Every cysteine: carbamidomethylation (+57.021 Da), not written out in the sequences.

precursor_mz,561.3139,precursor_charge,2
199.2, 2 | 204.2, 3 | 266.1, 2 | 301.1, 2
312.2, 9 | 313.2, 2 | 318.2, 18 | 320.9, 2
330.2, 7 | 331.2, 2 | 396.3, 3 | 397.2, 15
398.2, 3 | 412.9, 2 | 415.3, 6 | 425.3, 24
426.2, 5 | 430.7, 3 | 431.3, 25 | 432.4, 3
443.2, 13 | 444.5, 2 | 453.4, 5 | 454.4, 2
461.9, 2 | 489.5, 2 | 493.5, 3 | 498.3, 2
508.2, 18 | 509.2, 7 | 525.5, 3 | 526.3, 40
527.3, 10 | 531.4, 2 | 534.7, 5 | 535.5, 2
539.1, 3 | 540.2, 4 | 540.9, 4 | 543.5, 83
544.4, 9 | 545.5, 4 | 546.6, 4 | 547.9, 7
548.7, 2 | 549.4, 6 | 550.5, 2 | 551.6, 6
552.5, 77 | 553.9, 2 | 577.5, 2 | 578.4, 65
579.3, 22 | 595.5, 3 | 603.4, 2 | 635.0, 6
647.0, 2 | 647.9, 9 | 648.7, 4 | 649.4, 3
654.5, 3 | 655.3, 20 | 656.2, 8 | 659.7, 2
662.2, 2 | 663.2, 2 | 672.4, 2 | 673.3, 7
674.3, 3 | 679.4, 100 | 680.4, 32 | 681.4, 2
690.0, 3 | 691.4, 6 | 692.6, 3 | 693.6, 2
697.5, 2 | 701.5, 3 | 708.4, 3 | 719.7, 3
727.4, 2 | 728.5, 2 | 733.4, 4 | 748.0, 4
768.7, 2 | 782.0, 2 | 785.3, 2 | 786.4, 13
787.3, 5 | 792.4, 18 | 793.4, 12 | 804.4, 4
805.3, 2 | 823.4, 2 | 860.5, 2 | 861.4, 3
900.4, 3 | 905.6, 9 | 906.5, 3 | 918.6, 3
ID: ESLLTFINGK
Probability: 99%
Modifications: none
Precursor error: +0.4 ppm
Intensity explained: 61%
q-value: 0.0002
Residues whose order the peaks leave open: E1-S2, G9-K10
Fragment matches: 204.2: y2, 318.2: y3, 431.3: y4, 578.4: y5, 679.4: y6, 792.4: y7, 905.6: y8, 330.2: b3, 443.2: b4, 691.4: b6, 804.4: b7, 918.6: b8, 301.1: y3-17, 312.2: b3-18, 425.3: b4-18, 526.3: b5-18, 673.3: b6-18, 786.4: b7-18, 415.3: a4, 552.5: parent-18^2+, 426.2: b4-18 M+1, 432.4: y4 M+1, 527.3: b5-18 M+1, 579.3: y5 M+1, 674.3: b6-18 M+1, 680.4: y6 M+1, 787.3: b7-18 M+1, 793.4: y7 M+1, 805.3: b7 M+1, 906.5: y8 M+1

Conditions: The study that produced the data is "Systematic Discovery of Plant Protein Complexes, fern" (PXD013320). The sample analysed here came from Ceratopteris richardii. The sample: run type: fraction series; material: frond extract; extract: native extract, size exclusion chromatography. The protease used was trypsin. The instrument was Orbitrap Fusion. Fragment tolerance: 0.5 m/z.